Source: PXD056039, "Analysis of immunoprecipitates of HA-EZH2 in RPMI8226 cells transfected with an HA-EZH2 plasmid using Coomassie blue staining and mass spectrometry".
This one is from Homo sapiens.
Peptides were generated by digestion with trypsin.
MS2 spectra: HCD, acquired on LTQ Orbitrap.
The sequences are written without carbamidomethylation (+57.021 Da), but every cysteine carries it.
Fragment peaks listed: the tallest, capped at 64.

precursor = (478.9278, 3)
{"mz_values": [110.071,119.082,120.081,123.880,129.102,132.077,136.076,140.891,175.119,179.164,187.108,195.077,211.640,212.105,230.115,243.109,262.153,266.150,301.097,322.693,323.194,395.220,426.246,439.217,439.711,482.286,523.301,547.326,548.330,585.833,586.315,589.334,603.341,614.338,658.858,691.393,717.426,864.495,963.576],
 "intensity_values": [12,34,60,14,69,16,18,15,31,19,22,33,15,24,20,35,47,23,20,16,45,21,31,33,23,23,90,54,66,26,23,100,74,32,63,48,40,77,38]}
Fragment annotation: 175.119 -> y1 +R; 589.334 -> y5; 717.426 -> y6 +K; 864.495 -> y7 +F; 963.576 -> y8 +V; 482.286 -> y8 2+; 603.341 -> y10 2+ +NQ; 230.115 -> b2 +TQ; 658.858 -> y11-NH3 2+; 212.105 -> b2-H2O; 586.315 -> b10-H2O 2+; 120.081 -> imm. F
Peptide candidates:
1. TQNQVFKTELAR: 99%
Bonds covered: 6 of 11
Protein: Calcium-binding and coiled-coil domain-containing protein 1 (CALCOCO1, Q9P1Z2)
Location: 445-456
Taxon: Homo sapiens
Order taken from the database: T1-Q2, N3-Q4, T8-A11